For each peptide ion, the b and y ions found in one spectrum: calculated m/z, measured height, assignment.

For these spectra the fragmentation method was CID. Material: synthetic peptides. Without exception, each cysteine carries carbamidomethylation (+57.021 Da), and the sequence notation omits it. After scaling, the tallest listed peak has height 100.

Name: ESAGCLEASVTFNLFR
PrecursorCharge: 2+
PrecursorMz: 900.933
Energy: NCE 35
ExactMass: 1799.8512
# m/z | INTENSITY [%] | label
288.1190 | 1 | b3
322.1874 | 12 | y2
345.1405 | 1 | b4
435.2714 | 10 | y3
492.2691 | 1 | y8^2
505.1711 | 3 | b5
549.3143 | 37 | y4
592.3090 | 1 | y10^2
618.2552 | 7 | b6
696.3828 | 35 | y5
747.2978 | 13 | b7
757.3770 | 8 | y13^2
792.8956 | 9 | y14^2
797.4304 | 100 | y6
818.3349 | 15 | b8
836.4116 | 4 | y15^2
896.4988 | 10 | y7
905.3669 | 1 | b9
983.5309 | 66 | y8
1004.4354 | 12 | b10
1054.5680 | 69 | y9
1105.4830 | 8 | b11
1183.6106 | 49 | y10
1252.5514 | 5 | b12
1296.6947 | 22 | y11
1366.5944 | 3 | b13
1456.7253 | 3 | y12
1479.6785 | 6 | b14
1513.7468 | 5 | y13
1584.7839 | 1 | y14
1626.7468 | 4 | b15
1671.8159 | 1 | y15

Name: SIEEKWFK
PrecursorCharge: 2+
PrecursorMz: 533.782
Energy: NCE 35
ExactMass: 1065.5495
# m/z | INTENSITY [%] | label
201.1234 | 15 | b2
294.1554 | 7 | b5^2
294.1812 | 7 | y2
304.6814 | 1 | y4^2
330.1660 | 5 | b3
369.2027 | 2 | y5^2
387.1951 | 1 | b6^2
433.7240 | 21 | y6^2
459.2086 | 7 | b4
480.2605 | 19 | y3
490.2660 | 10 | y7^2
587.3035 | 3 | b5
608.3555 | 15 | y4
737.3981 | 33 | y5
773.3828 | 7 | b6
866.4407 | 100 | y6
920.4512 | 14 | b7
979.5247 | 1 | y7

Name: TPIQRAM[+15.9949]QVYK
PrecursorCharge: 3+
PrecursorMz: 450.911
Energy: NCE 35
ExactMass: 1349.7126
# m/z | INTENSITY [%] | label
147.1128 | 4 | y1
199.1077 | 10 | b2
205.1259 | 1 | y3^2
269.1552 | 1 | y4^2
298.6794 | 2 | b5^2
310.1761 | 2 | y2
312.1918 | 4 | b3
334.1979 | 1 | b6^2
342.6729 | 1 | y5^2
378.1915 | 2 | y6^2
407.7156 | 1 | b7^2
409.2445 | 2 | y3
440.2504 | 3 | b4
456.2420 | 4 | y7^2
520.2713 | 43 | y8^2
521.2791 | 10 | b9^2
537.3031 | 2 | y4
576.8134 | 100 | y9^2
596.3515 | 1 | b5
602.8108 | 5 | b10^2
625.3397 | 54 | y10^2
667.3886 | 1 | b6
684.3385 | 2 | y5
755.3756 | 7 | y6
814.4240 | 1 | b7
942.4825 | 1 | b8
1041.5510 | 1 | b9

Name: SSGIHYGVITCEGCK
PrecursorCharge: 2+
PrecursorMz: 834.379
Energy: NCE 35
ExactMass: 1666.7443
# m/z | INTENSITY [%] | label
307.1435 | 1 | y2
345.1768 | 4 | b4
364.1649 | 8 | y3
401.1981 | 1 | b8^2
434.1886 | 2 | y7^2
482.2358 | 24 | b5
493.2075 | 7 | y4
508.2640 | 2 | b10^2
593.7652 | 13 | y10^2
645.2991 | 33 | b6
653.2382 | 26 | y5
662.2947 | 61 | y11^2
681.3113 | 9 | b13^2
702.3206 | 9 | b7
718.8367 | 11 | y12^2
747.3474 | 25 | y13^2
754.2858 | 43 | y6
761.3267 | 7 | b14^2
790.8634 | 10 | y14^2
801.3890 | 41 | b8
867.3699 | 46 | y7
914.4730 | 33 | b9
1023.4598 | 100 | y9
1175.5514 | 2 | b11
1186.5231 | 90 | y10
1304.5940 | 17 | b12
1323.5820 | 27 | y11
1361.6155 | 4 | b13
1521.6461 | 8 | b14

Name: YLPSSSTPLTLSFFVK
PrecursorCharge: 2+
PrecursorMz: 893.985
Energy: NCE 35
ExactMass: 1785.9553
# m/z | INTENSITY [%] | label
277.1547 | 1 | b2
374.2074 | 1 | b3
393.2496 | 1 | y3
461.2395 | 1 | b4
477.7866 | 1 | y8^2
526.3130 | 1 | y9^2
540.3181 | 1 | y4
548.2715 | 1 | b5
576.8368 | 1 | y10^2
627.3501 | 2 | y5
635.3035 | 1 | b6
663.8688 | 1 | y12^2
707.3848 | 1 | y13^2
736.3512 | 2 | b7
740.4341 | 1 | y6
755.9112 | 100 | y14^2
812.4532 | 1 | y15^2
833.4039 | 1 | b8
841.4818 | 1 | y7
946.4880 | 1 | b9
954.5659 | 1 | y8
1047.5356 | 1 | b10
1051.6187 | 14 | y9
1152.6664 | 3 | y10
1160.6198 | 1 | b11
1239.6984 | 3 | y11
1247.6519 | 1 | b12
1326.7303 | 2 | y12
1394.7202 | 1 | b13
1413.7625 | 1 | y13
1510.8152 | 3 | y14
1541.7886 | 1 | b14
1623.8993 | 1 | y15
1640.8571 | 1 | b15

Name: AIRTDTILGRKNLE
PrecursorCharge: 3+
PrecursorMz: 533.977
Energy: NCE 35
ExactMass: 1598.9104
# m/z | INTENSITY [%] | label
171.1184 | 1 | b3^2
185.1284 | 2 | b2
252.1448 | 1 | y4^2
261.1445 | 11 | y2
279.1557 | 1 | b5^2
329.6796 | 10 | b6^2
330.1954 | 4 | y5^2
358.7061 | 11 | y6^2
375.1874 | 3 | y3
386.2216 | 12 | b7^2
415.2481 | 50 | y7^2
442.2773 | 12 | b4
471.2744 | 3 | b9^2
471.7902 | 15 | y8^2
503.2824 | 17 | y4
522.3140 | 100 | y9^2
549.3250 | 13 | b10^2
557.3042 | 80 | b5
579.8275 | 6 | y10^2
613.3724 | 61 | b11^2
630.3513 | 23 | y11^2
658.3519 | 99 | b6
659.3835 | 40 | y5
670.3939 | 72 | b12^2
708.4019 | 8 | y12^2
716.4050 | 78 | y6
726.9359 | 81 | b13^2
771.4359 | 94 | b7
829.4890 | 67 | y7
884.5200 | 6 | b8
941.5414 | 1 | b9
942.5731 | 2 | y8
1043.6207 | 1 | y9
1097.6426 | 1 | b10
1259.6954 | 1 | y11